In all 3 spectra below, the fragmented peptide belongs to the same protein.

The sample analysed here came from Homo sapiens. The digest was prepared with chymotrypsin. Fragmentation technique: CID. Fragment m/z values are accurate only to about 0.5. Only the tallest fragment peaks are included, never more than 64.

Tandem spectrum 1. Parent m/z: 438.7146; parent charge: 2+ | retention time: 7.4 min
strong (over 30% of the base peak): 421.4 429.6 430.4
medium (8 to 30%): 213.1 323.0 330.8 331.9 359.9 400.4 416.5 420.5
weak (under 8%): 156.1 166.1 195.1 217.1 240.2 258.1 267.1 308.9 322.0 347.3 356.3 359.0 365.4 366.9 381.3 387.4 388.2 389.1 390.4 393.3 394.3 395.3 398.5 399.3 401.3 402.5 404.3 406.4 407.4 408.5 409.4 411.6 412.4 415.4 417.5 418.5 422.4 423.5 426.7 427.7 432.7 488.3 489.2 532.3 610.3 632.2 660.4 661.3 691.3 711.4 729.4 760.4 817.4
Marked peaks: precursor-H2O^2+ 429.6, y6^2+ 330.8, y3 395.3, y6 660.4, y4 532.3, b6 610.3, b2 217.1, b7 711.4, y2 267.1, y6 iso1 661.3, y1 166.1
Peptide call: TDGAHKTF
Conf.: 0.99

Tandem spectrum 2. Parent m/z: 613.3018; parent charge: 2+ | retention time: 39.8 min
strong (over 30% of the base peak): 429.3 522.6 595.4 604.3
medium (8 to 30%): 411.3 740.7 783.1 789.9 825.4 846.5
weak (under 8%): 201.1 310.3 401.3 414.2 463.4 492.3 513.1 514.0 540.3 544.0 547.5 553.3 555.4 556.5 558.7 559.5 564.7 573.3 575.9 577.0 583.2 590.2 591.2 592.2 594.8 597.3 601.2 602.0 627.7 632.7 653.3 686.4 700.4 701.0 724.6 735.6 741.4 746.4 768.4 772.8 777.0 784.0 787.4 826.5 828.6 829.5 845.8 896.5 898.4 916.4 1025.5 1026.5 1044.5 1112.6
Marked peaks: precursor-H2O^2+ 604.3, b10^2+ 522.6, y7 825.4, y8 896.5, y9 1025.5, y4 540.3, b9 916.4, b10 1044.5, b4 401.3, y7 iso1 826.5, b9-H2O 898.4, y6 768.4, b7 686.4, b6 573.3, y10 1112.6, y5 653.3, y2 310.3, b8 787.4, b2 201.1
Peptide call: LSEAGDLTEKY
Conf.: 0.99

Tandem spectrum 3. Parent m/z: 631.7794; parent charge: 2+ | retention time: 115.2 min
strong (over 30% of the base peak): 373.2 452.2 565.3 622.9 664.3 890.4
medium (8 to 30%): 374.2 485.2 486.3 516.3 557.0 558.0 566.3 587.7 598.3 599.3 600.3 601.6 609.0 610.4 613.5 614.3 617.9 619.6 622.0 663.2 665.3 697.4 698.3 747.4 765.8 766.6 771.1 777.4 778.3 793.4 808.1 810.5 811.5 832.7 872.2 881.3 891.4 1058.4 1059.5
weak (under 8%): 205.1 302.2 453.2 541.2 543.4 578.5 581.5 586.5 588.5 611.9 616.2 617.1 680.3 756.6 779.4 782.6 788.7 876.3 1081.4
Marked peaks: b8 890.4, y3 373.2, precursor-H2O^2+ 622.9, b8 iso1 891.4, b10 1058.4, b7 777.4, y6 600.3, y4 486.3, b5 663.2, b7 iso1 778.3, y7 747.4, y3 iso1 374.2, b4 516.3, b10 iso1 1059.5, y1 205.1, y8 876.3, y5 543.4
Peptide call: AEWEM[Oxidation]GGLPAW
Conf.: 0.99

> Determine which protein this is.
Beta-galactosidase (GLB1, P16278).

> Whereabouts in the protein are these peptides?
AEWEMGGLPAW (128-138), TDGAHKTF (220-227), LSEAGDLTEKY (337-347).

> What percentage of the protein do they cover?
30 of 677 amino acid residues (4%).